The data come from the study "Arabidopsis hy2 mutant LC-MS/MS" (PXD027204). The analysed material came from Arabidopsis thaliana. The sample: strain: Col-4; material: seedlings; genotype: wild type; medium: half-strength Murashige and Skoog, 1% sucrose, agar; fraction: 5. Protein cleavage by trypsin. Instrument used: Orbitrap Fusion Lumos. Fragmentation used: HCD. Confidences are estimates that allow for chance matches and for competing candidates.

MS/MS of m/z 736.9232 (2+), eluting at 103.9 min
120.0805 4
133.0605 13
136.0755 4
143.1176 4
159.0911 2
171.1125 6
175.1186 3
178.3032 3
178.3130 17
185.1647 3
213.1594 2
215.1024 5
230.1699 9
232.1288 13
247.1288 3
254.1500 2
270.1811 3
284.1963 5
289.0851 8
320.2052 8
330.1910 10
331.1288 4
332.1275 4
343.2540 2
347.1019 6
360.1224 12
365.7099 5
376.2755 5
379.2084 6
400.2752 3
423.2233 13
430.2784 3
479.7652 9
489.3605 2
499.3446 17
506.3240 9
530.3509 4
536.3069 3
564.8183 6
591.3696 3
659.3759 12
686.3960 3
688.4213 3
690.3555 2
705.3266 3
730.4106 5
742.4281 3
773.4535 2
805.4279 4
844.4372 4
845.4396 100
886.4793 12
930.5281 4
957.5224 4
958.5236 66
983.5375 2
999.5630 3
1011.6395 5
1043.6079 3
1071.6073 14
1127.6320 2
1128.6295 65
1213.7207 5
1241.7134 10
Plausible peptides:
1. (tmt)-LGVC(cam)ADLLGLVN, 99%
Mods: a TMT 6/10/11-plex tag on the N-terminus and carbamidomethylation on C4
Intensity explained: 65%
Bonds covered: 11 of 11
Organism: Arabidopsis thaliana
Neutral mass: 1471.832 Da
Termini: one end was not made by the enzyme
Assigned peaks:
845.4396 → b(6)
958.5236 → b(7)
1128.6295 → b(9)
499.3446 → b(3)
1071.6073 → b(8)
232.1288 → y(2)
133.0605 → y(1)
659.3759 → b(4)
1241.7134 → b(10)
230.1699 → whole tag
347.1019 → internal C(cam)AD
171.1125 → internal LG
730.4106 → b(5)
1213.7207 → a(10)
215.1024 → y(2)-NH3
284.1963 → internal LLG
143.1176 → internal LG-CO
930.5281 → a(7)
400.2752 → b(2)
1043.6079 → a(8)
270.1811 → internal GLV
185.1647 → internal LV-CO
343.2540 → b(1)
213.1594 → internal LV